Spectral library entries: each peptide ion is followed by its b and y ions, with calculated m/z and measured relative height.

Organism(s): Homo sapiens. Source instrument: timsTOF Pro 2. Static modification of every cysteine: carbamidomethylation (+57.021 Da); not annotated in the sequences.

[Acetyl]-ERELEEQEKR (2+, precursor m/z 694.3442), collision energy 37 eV
-----
> 303.214 [714] <y2+>
> 328.162 [724] <b2+>
> 432.257 [703] <y3+>
> 560.315 [999] <y4+>
> 699.331 [714] <b5+>
> 1060.527 [489] <y8+>
> 1213.570 [398] <b9+>
-----

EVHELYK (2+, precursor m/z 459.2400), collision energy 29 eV
-----
> 310.176 [776] <y2+>
> 366.177 [611] <b3+>
> 423.260 [639] <y3+>
> 495.220 [280] <b4+>
> 552.303 [999] <y4+>
> 608.304 [453] <b5+>
> 689.362 [467] <y5+>
> 788.430 [546] <y6+>
-----

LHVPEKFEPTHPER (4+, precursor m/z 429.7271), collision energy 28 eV
-----
> 251.150 [314] <b2+>
> 269.640 [884] <y4++>
> 304.162 [455] <y2+>
> 350.219 [455] <b3+>
> 368.690 [506] <y6++>
> 401.214 [781] <y3+>
> 433.212 [871] <y7++>
> 506.746 [659] <y8++>
> 538.273 [743] <y4+>
> 576.314 [333] <b5+>
> 635.315 [519] <y10++>
> 639.321 [487] <y5+>
> 683.841 [275] <y11++>
> 736.374 [999] <y6+>
> 865.416 [371] <y7+>
> 1012.485 [320] <y8+>
> 1269.622 [384] <y10+>
-----

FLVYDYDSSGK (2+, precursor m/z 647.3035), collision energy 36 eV
-----
> 261.160 [296] <b2+>
> 360.228 [134] <b3+>
> 493.225 [335] <y5+>
> 638.318 [486] <b5+>
> 656.289 [240] <y6+>
> 771.316 [541] <y7+>
> 916.409 [329] <b7+>
> 934.379 [999] <y8+>
> 1033.447 [290] <y9+>
> 1146.531 [212] <y10+>
-----

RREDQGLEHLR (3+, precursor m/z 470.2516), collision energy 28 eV
-----
> 213.135 [999] <y3++>
> 279.143 [200] <b4++>
> 425.262 [438] <y3+>
> 426.738 [780] <y7++>
> 442.252 [828] <b3+>
> 492.746 [609] <b8++>
> 554.305 [552] <y4+>
> 557.279 [428] <b4+>
> 561.276 [866] <b9++>
> 617.818 [742] <b10++>
> 626.823 [666] <y10++>
> 667.389 [447] <y5+>
> 724.410 [590] <y6+>
> 852.469 [923] <y7+>
> 967.496 [447] <y8+>
-----

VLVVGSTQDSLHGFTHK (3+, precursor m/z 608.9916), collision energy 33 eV
-----
> 312.228 [691] <b3+>
> 521.259 [511] <y9++>
> 532.288 [488] <y4+>
> 585.289 [939] <y10++>
> 589.309 [616] <y5+>
> 635.812 [421] <y11++>
> 679.328 [188] <y12++>
> 707.839 [999] <y13++>
> 726.368 [826] <y6+>
> 757.373 [646] <y14++>
> 806.908 [751] <y15++>
> 839.452 [413] <y7+>
> 863.450 [759] <y16++>
> 926.484 [203] <y8+>
> 1041.511 [751] <y9+>
> 1169.570 [315] <y10+>
> 1270.617 [646] <y11+>
> 1414.671 [165] <y13+>
> 1513.739 [75] <y14+>
-----

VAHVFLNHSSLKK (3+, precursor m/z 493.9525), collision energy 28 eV
-----
> 275.208 [384] <y2+>
> 308.172 [646] <b3+>
> 391.221 [719] <b7++>
> 407.240 [177] <b4+>
> 537.309 [999] <y9++>
> 546.783 [731] <b10++>
> 554.309 [292] <b5+>
> 562.356 [695] <y5+>
> 586.843 [627] <y10++>
> 603.325 [122] <b11++>
> 655.372 [731] <y11++>
> 667.372 [603] <b12++>
> 667.393 [451] <b6+>
> 690.891 [542] <y12++>
> 699.415 [195] <y6+>
> 781.436 [390] <b7+>
> 813.458 [384] <y7+>
> 926.542 [274] <y8+>
> 1073.610 [475] <y9+>
-----

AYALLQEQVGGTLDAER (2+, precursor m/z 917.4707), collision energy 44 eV
-----
> 306.145 [380] <b3+>
> 375.199 [627] <y3+>
> 419.229 [281] <b4+>
> 490.226 [702] <y4+>
> 532.313 [198] <b5+>
> 603.310 [553] <y5+>
> 660.372 [371] <b6+>
> 761.379 [438] <y7+>
> 789.414 [322] <b7+>
> 818.400 [999] <y8+>
> 917.469 [768] <y9+>
> 917.473 [842] <b8+>
> 1016.541 [545] <b9+>
> 1045.527 [198] <y10+>
> 1073.563 [503] <b10+>
> 1130.584 [405] <b11+>
> 1174.570 [83] <y11+>
> 1231.632 [281] <b12+>
> 1302.628 [553] <y12+>
> 1415.713 [537] <y13+>
> 1528.797 [91] <y14+>
-----

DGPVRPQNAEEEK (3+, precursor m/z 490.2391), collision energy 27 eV
-----
> 369.177 [215] <b4+>
> 472.720 [999] <y8++>
> 525.278 [396] <b5+>
> 534.241 [904] <y4+>
> 550.770 [388] <y9++>
> 600.304 [723] <y10++>
> 605.278 [349] <y5+>
> 648.831 [667] <y11++>
> 677.341 [349] <y12++>
> 719.321 [323] <y6+>
> 750.389 [220] <b7+>
> 847.379 [271] <y7+>
> 944.432 [237] <y8+>
> 1064.512 [43] <b10+>
-----

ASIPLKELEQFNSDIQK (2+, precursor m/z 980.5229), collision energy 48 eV
-----
> 275.171 [764] <y2+>
> 369.213 [500] <b4+>
> 503.282 [438] <y4+>
> 590.314 [438] <y5+>
> 610.392 [999] <b6+>
> 739.435 [734] <b7+>
> 851.426 [632] <y7+>
> 852.519 [112] <b8+>
> 979.484 [398] <y8+>
> 981.562 [826] <b9+>
> 1108.527 [968] <y9+>
> 1109.620 [540] <b10+>
> 1221.611 [489] <y10+>
> 1256.688 [489] <b11+>
> 1572.790 [652] <b14+>
-----

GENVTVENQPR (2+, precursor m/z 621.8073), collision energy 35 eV
-----
> 272.172 [376] <y2+>
> 301.114 [587] <b3+>
> 400.183 [453] <b4+>
> 501.230 [551] <b5+>
> 514.273 [371] <y4+>
> 600.299 [345] <b6+>
> 643.316 [999] <y5+>
> 729.341 [381] <b7+>
> 742.384 [829] <y6+>
> 843.432 [973] <y7+>
> 942.500 [319] <y8+>
> 1056.543 [232] <y9+>
-----

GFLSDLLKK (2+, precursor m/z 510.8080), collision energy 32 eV
-----
> 275.208 [480] <y2+>
> 318.181 [223] <b3+>
> 388.292 [348] <y3+>
> 501.376 [408] <y4+>
> 616.403 [447] <y5+>
> 633.324 [368] <b6+>
> 703.435 [999] <y6+>
> 816.519 [598] <y7+>
-----